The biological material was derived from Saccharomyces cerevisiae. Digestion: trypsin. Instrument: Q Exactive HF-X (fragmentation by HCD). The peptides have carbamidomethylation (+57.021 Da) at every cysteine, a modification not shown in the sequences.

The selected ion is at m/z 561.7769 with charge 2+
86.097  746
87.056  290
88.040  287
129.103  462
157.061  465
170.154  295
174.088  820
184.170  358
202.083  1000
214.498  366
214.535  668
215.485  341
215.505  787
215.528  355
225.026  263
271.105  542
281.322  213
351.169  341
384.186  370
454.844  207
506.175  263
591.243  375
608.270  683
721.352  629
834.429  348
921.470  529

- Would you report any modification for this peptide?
  Yes, it carries oxidation on M8.

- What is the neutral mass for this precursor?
  The m/z less the proton mass (1.00728), all multiplied by 2, is 1121.539 Da.

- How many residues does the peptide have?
  Residues: 10.

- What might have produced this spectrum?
  NSSLIQEM(ox)GK (99%)

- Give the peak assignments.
  y(3) (351.169), y(5) (608.270), y(6) (721.352), y(7) (834.429), y(8) (921.470), b(2) (202.083), y(1)-H2O (129.103), y(5)-NH3 (591.243), b(3)-H2O (271.105), b(4)-H2O (384.186), a(1) (87.056), a(2) (174.088), immonium L/I (86.097)

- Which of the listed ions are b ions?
  b2.

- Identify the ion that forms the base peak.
  The signal at m/z 202.083 is annotated b(2): the first 2 residues (NS), charge 1+.